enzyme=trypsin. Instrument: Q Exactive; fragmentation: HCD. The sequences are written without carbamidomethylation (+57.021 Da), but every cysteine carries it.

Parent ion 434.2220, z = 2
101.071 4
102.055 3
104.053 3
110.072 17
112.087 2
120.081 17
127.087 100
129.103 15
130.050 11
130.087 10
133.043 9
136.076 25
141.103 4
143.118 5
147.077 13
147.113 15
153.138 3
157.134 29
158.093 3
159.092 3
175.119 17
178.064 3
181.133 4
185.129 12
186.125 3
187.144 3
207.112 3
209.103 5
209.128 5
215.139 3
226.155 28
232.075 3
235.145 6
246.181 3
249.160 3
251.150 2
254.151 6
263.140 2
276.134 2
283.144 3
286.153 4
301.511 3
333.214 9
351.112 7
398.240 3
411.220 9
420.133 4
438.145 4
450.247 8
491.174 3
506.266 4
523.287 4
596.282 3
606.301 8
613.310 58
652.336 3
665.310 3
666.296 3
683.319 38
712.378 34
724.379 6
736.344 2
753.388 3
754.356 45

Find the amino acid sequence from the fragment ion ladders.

Precursor m/z 434.2220 at 2+ works out to 866.429 Da neutral mass.

The y-ion series, read from the C-terminus, with a start of 19.018 (water plus a proton):
y1 147.113: +128.095 = K
y2 246.181: +99.068 = V
y3 333.214: +87.033 = S
y4 523.287: +190.073 = W(+3.99)
y5 683.319: +160.032 = C(+57.02)
y6 754.356: +71.037 = A
Last y ion to MH+: 113.08 = L/I

The peptide LACW[Trp->Kynurenin]SVK is the match, with a theoretical mass of 866.432 Da. The masses do not tell L from I, so that choice is not read from the ladders.

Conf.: high
Labelled peaks: y1 147.113; y2 246.181; y3 333.214; y4 523.287; y5 683.319; y6 754.356; b2 185.129; y1-H2O 129.103; y1-NH3 130.087; y4-NH3 506.266; y5-H2O 665.310; y5-NH3 666.296; y6-H2O 736.344; a2 157.134; internal CW[Trp->Kynurenin]S-H2O 420.133; internal CW[Trp->Kynurenin]S 438.145; imm(C(cam)) 133.043; imm(W) 159.092